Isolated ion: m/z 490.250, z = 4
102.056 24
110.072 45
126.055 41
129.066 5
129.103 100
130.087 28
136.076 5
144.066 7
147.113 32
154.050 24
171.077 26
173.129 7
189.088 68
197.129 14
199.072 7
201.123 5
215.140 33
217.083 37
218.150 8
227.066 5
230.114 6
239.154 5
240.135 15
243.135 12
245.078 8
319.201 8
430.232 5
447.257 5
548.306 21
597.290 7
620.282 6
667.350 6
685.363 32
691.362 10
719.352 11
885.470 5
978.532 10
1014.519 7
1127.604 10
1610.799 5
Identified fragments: 147.113 = y1, 218.150 = y2, 319.201 = y3, 447.257 = y4, 548.306 = y5, 685.363 = y6, 1014.519 = y9, 1127.604 = y10, 217.083 = b2, 129.103 = y1-H2O, 130.087 = y1-NH3, 201.123 = y2-NH3, 430.232 = y4-NH3, 667.350 = y6-H2O, 1610.799 = y14-H2O, 199.072 = b2-H2O, 189.088 = a2, 215.140 = internal-EI-CO, 227.066 = internal-ED-H2O, 230.114 = internal-TQ, 243.135 = internal-EI, 245.078 = internal-ED, 102.056 = imm(E), 110.072 = imm(H)
Match: SEIEDEKLETVHTQTAK (0.99)
Modifications: none
Explained intensity: 72%
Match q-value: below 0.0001
Protein match: Guanylate cyclase domain-containing protein (HMPREF9195_00536, A0AA87NSV4)
Residues the ladder does not order: S1-E2, I3-K7, E9-V11

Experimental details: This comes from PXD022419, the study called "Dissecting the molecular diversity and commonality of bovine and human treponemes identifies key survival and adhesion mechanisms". The sample: material: cell pellet. The digest was prepared with trypsin. Acquisition was done on Q Exactive.